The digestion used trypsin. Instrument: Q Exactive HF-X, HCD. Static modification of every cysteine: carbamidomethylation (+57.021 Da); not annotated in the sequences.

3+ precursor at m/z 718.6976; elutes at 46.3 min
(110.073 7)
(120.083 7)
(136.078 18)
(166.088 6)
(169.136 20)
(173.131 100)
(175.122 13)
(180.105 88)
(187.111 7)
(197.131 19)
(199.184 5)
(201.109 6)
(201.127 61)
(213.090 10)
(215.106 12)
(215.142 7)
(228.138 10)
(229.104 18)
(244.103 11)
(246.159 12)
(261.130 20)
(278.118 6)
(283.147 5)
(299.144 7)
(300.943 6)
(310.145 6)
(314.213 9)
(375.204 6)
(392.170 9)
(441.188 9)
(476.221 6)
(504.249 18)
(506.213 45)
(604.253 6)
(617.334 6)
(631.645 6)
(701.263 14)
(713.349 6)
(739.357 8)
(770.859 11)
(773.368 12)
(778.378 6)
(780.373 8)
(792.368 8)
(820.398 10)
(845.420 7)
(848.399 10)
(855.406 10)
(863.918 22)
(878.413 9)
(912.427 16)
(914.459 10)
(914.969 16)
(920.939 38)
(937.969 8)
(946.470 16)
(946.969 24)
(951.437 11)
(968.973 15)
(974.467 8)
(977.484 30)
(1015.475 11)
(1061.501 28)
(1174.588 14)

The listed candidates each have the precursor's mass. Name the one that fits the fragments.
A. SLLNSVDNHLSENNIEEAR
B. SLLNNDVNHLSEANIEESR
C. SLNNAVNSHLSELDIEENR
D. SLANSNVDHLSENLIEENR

(A)
Looking at matched b and y ions, we get 17 for A, 8 for B, 5 for C and 3 for D.

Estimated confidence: confident
Fragment matches: a2 at 173.131, b2 at 201.127, y16^2+ at 920.939, y17^2+ at 977.484, y9 at 1061.501, y15^2+ at 863.918, y4 at 504.249, y16-17^2+ at 912.427, y17-17^2+ at 968.973, y10 at 1174.588, y1 at 175.122, y2 at 246.159, VD internal at 215.106, y13^2+ at 770.859, y14^2+ at 820.398, y15-17^2+ at 855.406, LN internal at 228.138, b3 at 314.213, y8 at 974.467, y7 at 845.420, imm. H at 110.073, SV internal at 187.111, y12^2+ at 713.349, y3 at 375.204, y5 at 617.334